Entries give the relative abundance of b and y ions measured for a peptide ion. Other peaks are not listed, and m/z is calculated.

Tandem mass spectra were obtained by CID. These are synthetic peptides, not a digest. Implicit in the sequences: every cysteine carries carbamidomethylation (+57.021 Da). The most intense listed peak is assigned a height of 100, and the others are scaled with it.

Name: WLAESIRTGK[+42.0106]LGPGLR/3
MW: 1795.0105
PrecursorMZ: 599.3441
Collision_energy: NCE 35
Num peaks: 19
300.17 11 b2
371.21 3 b3
442.28 6 y4
470.78 1 y9^2
499.30 12 y5
500.25 6 b4
548.83 5 y10^2
587.28 5 b5
592.82 2 b10^2
605.37 2 y11^2
612.38 5 y6
648.89 5 y12^2
649.37 13 b11^2
677.88 5 b12^2
713.41 17 y13^2
748.93 100 y14^2
805.47 7 y15^2
811.46 1 b15^2
1014.54 1 b9

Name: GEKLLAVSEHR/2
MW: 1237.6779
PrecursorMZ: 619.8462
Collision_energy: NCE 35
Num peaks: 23
175.12 3 y1
312.18 22 y2
314.16 3 y5^2
315.17 8 b3
399.74 4 b8^2
428.25 44 b4
441.22 12 y3
462.77 3 y8^2
526.81 38 y9^2
528.25 64 y4
532.79 4 b10^2
541.33 41 b5
591.34 8 y10^2
612.37 26 b6
627.32 36 y5
698.36 92 y6
711.44 36 b7
798.47 9 b8
811.44 100 y7
924.53 32 y8
927.51 14 b9
1052.62 3 y9
1064.57 12 b10

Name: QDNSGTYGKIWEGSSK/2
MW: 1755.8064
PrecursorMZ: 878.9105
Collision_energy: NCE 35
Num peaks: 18
378.20 17 y4
507.24 12 y5
656.83 4 y12^2
693.32 33 y6
700.35 8 y13^2
757.37 100 y14^2
762.34 4 b14^2
806.40 38 y7
814.88 21 y15^2
823.32 4 b8
934.50 8 y8
951.42 4 b9
991.52 29 y9
1064.50 12 b10
1154.58 17 y10
1255.63 8 y11
1312.65 8 y12
1379.62 8 b12

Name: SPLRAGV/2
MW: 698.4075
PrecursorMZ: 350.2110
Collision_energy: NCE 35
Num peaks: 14
118.09 4 y1
175.11 4 y2
185.09 19 b2
246.14 6 y3
258.17 4 y5^2
291.67 6 b6^2
298.18 5 b3
306.70 100 y6^2
402.25 19 y4
454.28 12 b4
515.33 63 y5
525.31 7 b5
582.34 9 b6
612.38 6 y6

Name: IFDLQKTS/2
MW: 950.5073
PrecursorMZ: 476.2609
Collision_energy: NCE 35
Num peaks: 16
207.10 6 y2
261.16 38 b2
335.19 12 y3
346.18 1 y6^2
373.22 2 b6^2
376.19 24 b3
419.72 11 y7^2
423.74 37 b7^2
463.25 18 y4
489.27 5 b4
576.34 14 y5
617.33 9 b5
691.36 100 y6
745.42 12 b6
838.43 12 y7
846.47 15 b7

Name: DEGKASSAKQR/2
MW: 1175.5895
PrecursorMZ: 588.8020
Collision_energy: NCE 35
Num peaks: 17
245.08 2 b2
251.12 2 b5^2
302.10 22 b3
303.18 2 y2
338.15 1 b7^2
373.67 4 b8^2
430.19 23 b4
431.27 14 y3
437.72 16 b9^2
466.77 1 y9^2
501.23 1 b5
502.31 16 y4
531.29 4 y10^2
675.29 2 b7
746.33 1 b8
747.41 100 y7
875.51 81 y8

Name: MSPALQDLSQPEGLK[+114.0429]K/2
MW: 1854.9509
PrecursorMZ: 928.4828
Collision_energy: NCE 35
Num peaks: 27
387.17 2 b4
389.25 6 y2
500.25 4 b5
502.33 1 y3
559.36 11 y4
628.31 4 b6
688.40 2 y5
735.40 4 y12^2
743.34 4 b7
770.92 2 y13^2
785.45 75 y6
819.45 100 y14^2
855.43 2 b15^2
856.42 8 b8
862.96 7 y15^2
913.51 5 y7
943.46 3 b9
1000.54 28 y8
1071.51 14 b10
1113.63 14 y9
1228.65 20 y10
1297.61 3 b12
1356.71 12 y11
1467.71 3 b14
1469.80 4 y12
1540.83 1 y13
1709.85 2 b15

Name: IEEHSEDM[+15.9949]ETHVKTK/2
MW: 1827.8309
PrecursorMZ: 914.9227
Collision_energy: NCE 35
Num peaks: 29
376.26 16 y3
475.32 13 y4
509.24 23 b4
596.27 10 b5
612.38 23 y5
617.29 3 y10^2
660.81 3 y11^2
677.76 32 b11^2
713.43 35 y6
725.31 23 b6
727.30 23 b12^2
729.34 48 y12^2
791.35 42 b13^2
793.86 81 y13^2
840.34 100 b7
841.87 58 b14^2
842.47 29 y7
858.38 13 y14^2
987.37 6 b8
989.51 77 y8
1104.54 19 y9
1116.42 19 b9
1217.46 3 b10
1233.58 26 y10
1320.61 45 y11
1354.52 13 b11
1453.59 42 b12
1457.67 6 y12
1581.68 6 b13

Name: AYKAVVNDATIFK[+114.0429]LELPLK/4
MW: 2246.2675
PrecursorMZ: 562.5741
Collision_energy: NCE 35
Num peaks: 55
235.11 7 b2
260.20 2 y2
267.16 1 b5^2
300.19 1 y5^2
316.69 10 b6^2
357.25 28 y3
363.20 2 b3
367.89 1 y8^3
373.71 6 b7^2
405.59 2 y9^3
431.23 26 b8^2
434.24 4 b4
439.27 3 y10^3
462.95 4 y11^3
466.75 11 b9^2
470.33 28 y4
477.80 22 y7^2
501.29 9 y12^3
512.61 10 b13^3
517.27 8 b10^2
533.31 39 b5
539.31 39 y13^3
551.34 42 y8^2
572.33 9 y14^3
573.81 6 b11^2
593.32 4 b15^3
599.38 34 y5
605.35 4 y15^3
607.88 36 y9^2
629.03 4 y16^3
631.02 4 b16^3
632.38 28 b6
647.35 7 b12^2
658.40 65 y10^2
663.37 7 b17^3
671.73 100 y17^3
693.92 35 y11^2
701.06 2 b18^3
712.46 26 y6
726.08 21 y18^3
746.42 5 b7
751.43 30 y12^2
768.41 10 b13^2
808.46 43 y13^2
824.96 4 b14^2
857.99 4 y14^2
861.45 8 b8
889.48 9 b15^2
932.48 3 b9
943.04 1 y16^2
946.02 3 b16^2
954.60 3 y7
1033.53 2 b10
1101.67 3 y8
1146.62 2 b11

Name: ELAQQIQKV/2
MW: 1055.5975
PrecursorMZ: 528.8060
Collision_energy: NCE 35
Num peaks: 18
243.13 11 b2
244.17 4 y4^2
246.18 72 y2
314.17 9 b3
372.22 11 y6^2
374.24 28 y3
407.74 20 y7^2
442.23 13 b4
464.28 7 y8^2
470.27 100 b8^2
487.32 26 y4
570.29 11 b5
615.38 24 y5
683.37 13 b6
743.44 17 y6
811.43 74 b7
814.48 26 y7
939.53 9 b8

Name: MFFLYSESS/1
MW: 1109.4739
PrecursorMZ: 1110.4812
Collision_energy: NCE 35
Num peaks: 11
409.16 1 y4
426.18 9 b3
539.27 18 b4
572.22 11 y5
685.30 9 y6
702.33 63 b5
789.36 36 b6
832.37 18 y7
918.41 100 b7
979.44 4 y8
1005.44 82 b8